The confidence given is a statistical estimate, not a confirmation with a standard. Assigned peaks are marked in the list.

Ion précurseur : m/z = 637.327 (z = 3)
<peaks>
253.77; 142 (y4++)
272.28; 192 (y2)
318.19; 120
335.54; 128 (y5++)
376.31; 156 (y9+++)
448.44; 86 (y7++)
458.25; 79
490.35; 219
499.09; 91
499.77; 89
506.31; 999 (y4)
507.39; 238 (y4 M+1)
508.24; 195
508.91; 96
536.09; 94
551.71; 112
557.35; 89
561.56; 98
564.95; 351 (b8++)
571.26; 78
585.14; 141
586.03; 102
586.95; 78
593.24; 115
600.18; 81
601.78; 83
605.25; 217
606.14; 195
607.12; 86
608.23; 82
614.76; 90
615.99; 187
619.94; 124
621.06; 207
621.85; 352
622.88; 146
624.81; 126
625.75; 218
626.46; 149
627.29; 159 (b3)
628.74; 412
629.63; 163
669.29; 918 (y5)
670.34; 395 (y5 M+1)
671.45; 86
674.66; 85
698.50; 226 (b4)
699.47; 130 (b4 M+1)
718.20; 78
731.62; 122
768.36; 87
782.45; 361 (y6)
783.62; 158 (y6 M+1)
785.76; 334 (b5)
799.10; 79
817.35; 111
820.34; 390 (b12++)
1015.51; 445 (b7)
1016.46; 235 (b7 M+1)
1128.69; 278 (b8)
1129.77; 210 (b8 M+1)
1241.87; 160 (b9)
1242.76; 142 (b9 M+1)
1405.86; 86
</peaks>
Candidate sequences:
- (tmt)-SYFASDDLIYPHPR (99%)
Mods: a TMT 6/10/11-plex tag on the N-terminus; Monoisotopic mass: 1908.9573 Da; Bond coverage: 8 of 13; Protein's organism: Paratrimastix pyriformis; Precursor neutral mass: 1908.959 Da

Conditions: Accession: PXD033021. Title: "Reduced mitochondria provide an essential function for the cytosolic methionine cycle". The biological material was derived from Paratrimastix pyriformis. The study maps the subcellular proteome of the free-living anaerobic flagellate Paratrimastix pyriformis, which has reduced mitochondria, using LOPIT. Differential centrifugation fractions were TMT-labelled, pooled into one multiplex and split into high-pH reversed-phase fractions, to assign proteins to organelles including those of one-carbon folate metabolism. The sample: material: cells; tmt channels: differential centrifugation subcellular fractions (LOPIT). Digested with trypsin. The mass spectrometer used was Orbitrap Fusion, with CID as the fragmentation method. Fragment m/z values are accurate only to about 0.5.